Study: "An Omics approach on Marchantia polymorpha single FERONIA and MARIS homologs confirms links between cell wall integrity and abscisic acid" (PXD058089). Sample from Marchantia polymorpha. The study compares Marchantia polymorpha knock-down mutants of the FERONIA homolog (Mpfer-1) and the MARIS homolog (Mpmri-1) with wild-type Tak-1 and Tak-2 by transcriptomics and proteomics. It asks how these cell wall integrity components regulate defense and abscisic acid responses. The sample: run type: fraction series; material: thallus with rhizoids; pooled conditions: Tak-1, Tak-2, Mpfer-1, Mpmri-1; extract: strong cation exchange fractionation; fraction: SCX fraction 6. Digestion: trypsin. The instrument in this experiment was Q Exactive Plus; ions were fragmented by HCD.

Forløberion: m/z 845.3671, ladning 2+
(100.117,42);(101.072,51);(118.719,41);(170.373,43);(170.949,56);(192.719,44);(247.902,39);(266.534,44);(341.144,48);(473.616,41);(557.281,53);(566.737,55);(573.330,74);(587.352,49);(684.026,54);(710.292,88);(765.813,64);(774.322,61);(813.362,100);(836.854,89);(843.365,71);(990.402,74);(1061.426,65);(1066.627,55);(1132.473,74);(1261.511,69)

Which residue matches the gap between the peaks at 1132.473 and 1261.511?
Subtraction gives 129.038, which matches the residue mass of glutamate (E) (129.043).

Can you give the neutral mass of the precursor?
It is 1688.720 Da, since (m/z − 1.00728) × 2 gives that value.

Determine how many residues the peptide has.
Peptide length = 17 residues.

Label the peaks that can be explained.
[(101.07, "Q immonium"), (341.14, "b4-NH3"), (557.28, "y5"), (566.74, "y11²⁺"), (710.29, "y14²⁺"), (765.81, "y15-NH3²⁺"), (774.32, "y15²⁺"), (813.36, "prec-CH4SO²⁺"), (836.85, "prec-NH3²⁺"), (843.37, "y8"), (990.40, "y9"), (1061.43, "y10"), (1132.47, "y11"), (1261.51, "y12")]

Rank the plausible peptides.
AAQSAEAAM[Oxidation]NGDHASSR, probability 0.99